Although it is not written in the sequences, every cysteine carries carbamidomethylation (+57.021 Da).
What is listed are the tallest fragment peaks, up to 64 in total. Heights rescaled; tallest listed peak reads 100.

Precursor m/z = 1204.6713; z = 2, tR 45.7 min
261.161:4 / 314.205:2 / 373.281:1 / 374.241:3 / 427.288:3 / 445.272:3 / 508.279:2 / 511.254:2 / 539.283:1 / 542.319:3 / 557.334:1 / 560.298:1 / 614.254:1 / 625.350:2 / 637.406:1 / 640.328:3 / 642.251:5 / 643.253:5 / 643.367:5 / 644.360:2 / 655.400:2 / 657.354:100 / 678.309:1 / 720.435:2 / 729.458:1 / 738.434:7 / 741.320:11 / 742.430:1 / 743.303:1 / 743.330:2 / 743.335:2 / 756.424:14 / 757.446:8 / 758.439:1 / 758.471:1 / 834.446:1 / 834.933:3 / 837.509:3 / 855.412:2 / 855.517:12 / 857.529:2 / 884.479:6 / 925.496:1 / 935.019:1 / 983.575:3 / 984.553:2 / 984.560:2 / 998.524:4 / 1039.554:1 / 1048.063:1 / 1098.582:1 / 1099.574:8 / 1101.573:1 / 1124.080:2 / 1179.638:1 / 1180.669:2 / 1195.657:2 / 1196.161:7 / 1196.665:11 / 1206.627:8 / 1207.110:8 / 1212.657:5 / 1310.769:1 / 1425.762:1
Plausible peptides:
* SILIDTLVQNVITNQVPDALNK (99%)
Mods: none
Theoretical neutral mass: 2407.3322 Da
Precursor mass error: -1.7 ppm
Cleavages seen: 15 of 21
Measured neutral mass: 2407.328 Da
Peak labels: 314.205 b(3); 374.241 y(3); 427.288 b(4); 445.272 y(4); 542.319 b(5); 560.298 y(5); 625.350 b(6)-H2O; 640.328 y(6)-NH3; 643.367 b(6); 657.354 y(6); 738.434 b(7)-H2O; 756.424 y(7); 837.509 b(8)-H2O; 855.517 b(8); 884.479 y(8); 925.496 y(17)-NH3²⁺; 983.575 b(9); 998.524 y(9); 1039.554 y(19)-NH3²⁺; 1048.063 y(19)²⁺; 1099.574 y(10); 1195.657 prec-H2O²⁺; 1196.161 prec-NH3²⁺; 1196.665 b(11); 1212.657 y(11); 1425.762 y(13)

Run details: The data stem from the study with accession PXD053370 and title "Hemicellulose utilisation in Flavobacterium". Source organism: Flavobacterium sp. F52. Experimental condition: strain: DSM2064 (UW101); material: whole cells; medium: minimal A medium with glucose. Proteolysis: trypsin. The instrument was Orbitrap Fusion.